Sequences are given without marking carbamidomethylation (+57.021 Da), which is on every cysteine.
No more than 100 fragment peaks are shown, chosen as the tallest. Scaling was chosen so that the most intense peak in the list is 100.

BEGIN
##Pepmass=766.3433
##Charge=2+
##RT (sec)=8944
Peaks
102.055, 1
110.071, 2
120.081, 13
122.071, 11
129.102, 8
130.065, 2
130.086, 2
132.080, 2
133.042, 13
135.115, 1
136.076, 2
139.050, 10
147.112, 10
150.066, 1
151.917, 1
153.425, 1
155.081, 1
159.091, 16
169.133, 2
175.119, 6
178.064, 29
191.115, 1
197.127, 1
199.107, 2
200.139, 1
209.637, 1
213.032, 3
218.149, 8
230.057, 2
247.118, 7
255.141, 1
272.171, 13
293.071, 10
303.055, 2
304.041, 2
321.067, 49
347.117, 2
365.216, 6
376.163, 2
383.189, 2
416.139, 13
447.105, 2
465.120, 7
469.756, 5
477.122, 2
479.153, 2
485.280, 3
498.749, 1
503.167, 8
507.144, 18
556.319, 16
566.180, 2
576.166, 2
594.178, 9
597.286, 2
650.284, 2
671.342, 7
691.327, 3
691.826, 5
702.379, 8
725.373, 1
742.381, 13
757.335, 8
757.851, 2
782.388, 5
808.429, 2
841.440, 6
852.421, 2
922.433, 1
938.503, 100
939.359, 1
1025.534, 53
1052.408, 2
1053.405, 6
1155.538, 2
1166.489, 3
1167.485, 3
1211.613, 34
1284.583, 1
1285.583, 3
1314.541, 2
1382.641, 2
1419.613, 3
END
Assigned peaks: 938.50 (y9), 1025.53 (y10), 321.07 (b2), 1211.61 (y11), 507.14 (b3), 556.32 (y5), 159.09 (imm W), 742.38 (y7), 272.17 (y2), 133.04 (a1), 293.07 (a2), 594.18 (b4), 757.34 (parent-H2O 2+), 671.34 (y6), 175.12 (y1), 469.76 (y9 2+), 485.28 (y4), 347.12 (internal CW), 479.15 (a3), 566.18 (a4), 383.19 (internal PVAD), 576.17 (b4-H2O), 303.06 (b2-H2O), 169.13 (internal PV-CO), 255.14 (y2-NH3), 197.13 (internal PV)
ID: CCWSPVADANVPR
Probability correct: 99%
Mods: only the fixed ones
Chemical formula: C64H98N20O20S2
Share of listed intensity explained: 63%
Protein: Probable maltase-glucoamylase 2 (MGAM2, Q2M2H8)
Organism: Homo sapiens
Observed mass: 1530.672 Da
Residues the ladder does not order: P5-V6, N10-V11

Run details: The origin of the sample is Homo sapiens. Recorded for this sample: fraction: 03. The peptides come from proteins digested with trypsin. Fragmentation by HCD.